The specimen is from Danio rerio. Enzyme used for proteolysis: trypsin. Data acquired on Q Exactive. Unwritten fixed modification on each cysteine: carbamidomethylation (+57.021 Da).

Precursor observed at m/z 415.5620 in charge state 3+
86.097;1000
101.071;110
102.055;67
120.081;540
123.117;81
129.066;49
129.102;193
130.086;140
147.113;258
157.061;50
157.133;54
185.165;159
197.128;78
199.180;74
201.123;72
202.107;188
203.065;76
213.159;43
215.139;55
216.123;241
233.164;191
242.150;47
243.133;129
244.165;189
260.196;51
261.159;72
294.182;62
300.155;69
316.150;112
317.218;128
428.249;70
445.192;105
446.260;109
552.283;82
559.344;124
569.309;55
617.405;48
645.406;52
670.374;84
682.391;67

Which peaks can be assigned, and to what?
* 147.113 = y1 +K
* 260.196 = y2 +L
* 317.218 = y3 +G
* 446.260 = y4 +E
* 559.344 = y5 +I
* 203.065 = b2 +SD
* 316.150 = b3 +L
* 445.192 = b4 +E
* 129.102 = y1-H2O
* 130.086 = y1-NH3
* 428.249 = y4-H2O
* 670.374 = y6-NH3
* 215.139 = int. LE-CO
* 242.150 = int. LQ
* 243.133 = int. LE
* 300.155 = int. IEG
* 86.097 = imm L/I
* 101.071 = imm Q
* 102.055 = imm E

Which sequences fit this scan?
SDLELQIEGLK 0.99

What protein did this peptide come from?
Type I cytokeratin, enveloping layer,-like (cyt1l, Q1LXJ7), residues 200 to 210 (shared; other genes: 1).